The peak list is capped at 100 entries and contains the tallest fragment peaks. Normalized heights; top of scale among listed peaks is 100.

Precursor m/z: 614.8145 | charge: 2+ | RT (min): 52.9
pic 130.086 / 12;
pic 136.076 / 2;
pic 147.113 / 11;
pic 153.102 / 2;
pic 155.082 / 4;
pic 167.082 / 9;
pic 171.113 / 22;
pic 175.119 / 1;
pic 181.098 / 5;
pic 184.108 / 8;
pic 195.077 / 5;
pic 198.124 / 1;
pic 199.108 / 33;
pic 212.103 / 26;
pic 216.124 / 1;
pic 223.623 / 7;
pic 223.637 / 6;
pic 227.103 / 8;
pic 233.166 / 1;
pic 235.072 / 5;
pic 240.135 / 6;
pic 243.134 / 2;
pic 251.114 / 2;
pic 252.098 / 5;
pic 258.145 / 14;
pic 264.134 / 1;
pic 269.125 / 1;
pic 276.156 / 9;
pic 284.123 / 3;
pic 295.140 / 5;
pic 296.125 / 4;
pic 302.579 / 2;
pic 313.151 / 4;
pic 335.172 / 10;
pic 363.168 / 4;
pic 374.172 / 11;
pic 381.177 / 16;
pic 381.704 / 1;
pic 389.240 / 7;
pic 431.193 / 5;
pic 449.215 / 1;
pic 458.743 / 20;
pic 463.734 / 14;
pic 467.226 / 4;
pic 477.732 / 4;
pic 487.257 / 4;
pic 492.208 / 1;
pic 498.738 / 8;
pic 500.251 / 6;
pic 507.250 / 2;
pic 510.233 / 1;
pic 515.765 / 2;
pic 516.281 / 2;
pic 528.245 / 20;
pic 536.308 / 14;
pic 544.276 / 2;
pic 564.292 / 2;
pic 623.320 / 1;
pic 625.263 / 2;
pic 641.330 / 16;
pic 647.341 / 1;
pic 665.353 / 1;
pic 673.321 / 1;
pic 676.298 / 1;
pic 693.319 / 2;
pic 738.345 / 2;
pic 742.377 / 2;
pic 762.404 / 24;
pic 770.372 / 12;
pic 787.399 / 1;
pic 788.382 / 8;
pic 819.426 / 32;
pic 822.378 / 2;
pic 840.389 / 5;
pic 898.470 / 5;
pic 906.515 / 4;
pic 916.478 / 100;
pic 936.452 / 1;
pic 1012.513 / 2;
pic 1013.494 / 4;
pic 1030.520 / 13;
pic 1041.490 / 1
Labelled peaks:
147.113: y1+
276.156: y2+
389.240: y3+
536.308: y4+
665.353: y5+
762.404: y6+
381.704: y6++
819.426: y7+
916.478: y8+
458.743: y8++
1030.520: y9+
515.765: y9++
564.292: y10++
199.108: b2+
313.151: b3+
467.226: b5+
693.319: b7+
840.389: b8+
130.086: y1-NH3+
258.145: y2-H2O+
647.341: y5-H2O+
898.470: y8-H2O+
1012.513: y9-H2O+
1013.494: y9-NH3+
507.250: y9-NH3++
181.098: b2-H2O+
295.140: b3-H2O+
296.125: b3-NH3+
449.215: b5-H2O+
676.298: b7-NH3+
822.378: b8-H2O+
936.452: b9-NH3+
171.113: a2+
155.082: int. PG
184.108: int. PN-CO
212.103: int. PN
227.103: int. PE
243.134: int. IE
269.125: int. NPG
284.123: int. GPE
374.172: int. PEF
381.177: int. PGPE
431.193: int. GPEF
487.257: int. PEFI
528.245: int. PGPEF
641.330: int. PGPEFI
What it could be:
#1 TPNPGPEFIEK [0.99]
Mods: none
Elemental formula: C56H85N13O18
Monoisotopic mass: 1227.6136 Da
Precursor mass error: +0.7 ppm
Matched intensity: 77%
Cleavages seen: 10 of 10
Protein: Apolipoprotein D (KK1_006004, A0A151U267)
Location: 246-256
Species: Cajanus cajan
Order not fixed by the main ion series: none

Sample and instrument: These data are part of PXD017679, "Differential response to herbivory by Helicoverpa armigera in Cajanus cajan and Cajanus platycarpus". The sample analysed here came from Cajanus cajan. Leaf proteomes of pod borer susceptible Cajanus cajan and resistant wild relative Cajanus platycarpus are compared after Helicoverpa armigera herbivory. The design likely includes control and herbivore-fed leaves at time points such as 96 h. Digest: trypsin. The mass spectrometer was Q Exactive HF.